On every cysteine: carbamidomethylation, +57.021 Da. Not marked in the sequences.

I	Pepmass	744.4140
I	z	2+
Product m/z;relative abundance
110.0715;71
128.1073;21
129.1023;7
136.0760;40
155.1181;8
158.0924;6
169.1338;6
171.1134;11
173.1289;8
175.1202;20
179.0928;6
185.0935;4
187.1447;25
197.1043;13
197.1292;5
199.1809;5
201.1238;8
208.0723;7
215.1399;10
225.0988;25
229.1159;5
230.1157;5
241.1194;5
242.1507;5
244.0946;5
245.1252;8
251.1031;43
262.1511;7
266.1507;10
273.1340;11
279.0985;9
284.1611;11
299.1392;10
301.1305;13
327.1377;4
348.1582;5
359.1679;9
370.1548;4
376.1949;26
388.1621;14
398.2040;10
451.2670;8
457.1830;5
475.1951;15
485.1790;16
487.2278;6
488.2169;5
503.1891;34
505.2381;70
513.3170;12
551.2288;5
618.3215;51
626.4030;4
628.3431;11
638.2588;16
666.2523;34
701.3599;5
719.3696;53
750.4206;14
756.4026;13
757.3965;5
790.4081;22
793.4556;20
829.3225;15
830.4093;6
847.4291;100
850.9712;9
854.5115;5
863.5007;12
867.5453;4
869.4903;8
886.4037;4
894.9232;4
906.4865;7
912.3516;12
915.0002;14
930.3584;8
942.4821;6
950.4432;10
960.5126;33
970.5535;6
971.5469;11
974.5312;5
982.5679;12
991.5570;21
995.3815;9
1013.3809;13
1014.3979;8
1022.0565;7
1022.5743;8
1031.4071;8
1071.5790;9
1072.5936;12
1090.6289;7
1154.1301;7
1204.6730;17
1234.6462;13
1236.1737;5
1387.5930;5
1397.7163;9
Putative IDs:
- (ac)-LQNVQIALDYLR: 70%
- anything else: 30%
Fragment assignments:
128.11: a1
136.08: immonium Y
158.09: y1-NH3
175.12: y1
266.15: b2-H2O
284.16: b2
398.20: b3
451.27: y3
750.42: y6
863.50: y7
974.53: y8-NH3
991.56: y8
1090.63: y9
1204.67: y10

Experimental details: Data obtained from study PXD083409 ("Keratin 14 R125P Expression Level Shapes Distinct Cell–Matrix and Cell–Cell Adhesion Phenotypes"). The sample comes from Homo sapiens. Sample conditions: material: integrin adhesion complexes from keratinocytes; time: 72 h culture; extract: DTBP-crosslinked integrin adhesion complex isolation, in-gel trypsin digestion. The enzyme used for digestion was trypsin. The mass spectrometer was Q Exactive HF.